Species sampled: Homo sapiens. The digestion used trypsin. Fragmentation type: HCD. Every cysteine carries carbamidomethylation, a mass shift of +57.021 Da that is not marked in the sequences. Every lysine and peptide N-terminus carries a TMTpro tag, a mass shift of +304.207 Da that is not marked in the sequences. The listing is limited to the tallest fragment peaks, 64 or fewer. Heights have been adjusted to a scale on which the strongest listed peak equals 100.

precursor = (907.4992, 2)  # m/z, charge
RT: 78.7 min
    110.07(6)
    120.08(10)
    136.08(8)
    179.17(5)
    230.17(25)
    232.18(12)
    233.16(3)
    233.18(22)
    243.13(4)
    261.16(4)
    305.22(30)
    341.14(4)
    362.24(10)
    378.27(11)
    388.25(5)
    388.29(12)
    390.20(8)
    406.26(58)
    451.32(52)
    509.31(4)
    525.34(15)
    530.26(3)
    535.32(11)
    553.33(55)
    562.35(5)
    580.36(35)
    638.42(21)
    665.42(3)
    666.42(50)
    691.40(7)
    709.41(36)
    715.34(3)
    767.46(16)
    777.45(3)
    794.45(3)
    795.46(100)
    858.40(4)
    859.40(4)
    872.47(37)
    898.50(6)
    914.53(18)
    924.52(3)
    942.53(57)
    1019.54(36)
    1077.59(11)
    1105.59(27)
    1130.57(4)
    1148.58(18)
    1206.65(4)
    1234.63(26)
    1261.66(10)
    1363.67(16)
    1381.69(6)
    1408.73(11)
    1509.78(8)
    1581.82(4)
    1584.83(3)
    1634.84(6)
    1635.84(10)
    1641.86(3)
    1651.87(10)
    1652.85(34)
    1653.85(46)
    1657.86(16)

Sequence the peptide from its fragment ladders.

With m/z 907.4992 and charge 2+, the precursor has a neutral mass of 1812.984 Da.

For the y series, read from the C-terminus and start from water plus a proton (19.018):
y1 451.32: +432.30 = K(+304.21)
y2 580.36: +129.04 = E
y3 709.41: +129.05 = E
y4 872.47: +163.06 = Y
y5 1019.54: +147.07 = F
y6 1148.58: +129.04 = E
y7 1261.66: +113.08 = L/I
y8 1408.73: +147.07 = F
The whole peptide (MH+) lies 405.26 above the last y ion, matching T with the terminal +304.21

b series | from N-terminus | start H+ (1.007):
b1 406.26: +405.25 = T with the terminal +304.21
b2 553.33: +147.07 = F
b3 666.42: +113.09 = L/I
b4 795.46: +129.04 = E
b5 942.53: +147.07 = F
b6 1105.59: +163.06 = Y
b7 1234.63: +129.04 = E
b8 1363.67: +129.04 = E
Difference between MH+ less water and the last b ion: 432.31 = K(+304.21)

The match is TFLEFYEEK (calculated mass 1812.979 Da). Note that the steps do not separate L from I.

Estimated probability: 99%
Explained peaks:
  451.32 y1 +K
  580.36 y2 +E
  709.41 y3 +E
  872.47 y4 +Y
  1019.54 y5 +F
  1148.58 y6 +E
  1261.66 y7 +L
  1408.73 y8 +F
  406.26 b1 +T
  553.33 b2 +F
  666.42 b3 +L
  795.46 b4 +E
  942.53 b5 +F
  1105.59 b6 +Y
  1234.63 b7 +E
  1363.67 b8 +E
  562.35 y2-H2O
  691.40 y3-H2O
  1130.57 y6-H2O
  535.32 b2-H2O
  777.45 b4-H2O
  924.52 b5-H2O
  378.27 a1
  525.34 a2
  638.42 a3
  767.46 a4
  914.53 a5
  1077.59 a6
  898.50 p-H2O++
  233.16 int. FL-CO
  243.13 int. LE
  261.16 int. FL
  390.20 int. FLE
  120.08 immonium F
  136.08 immonium Y
  305.22 cleaved tag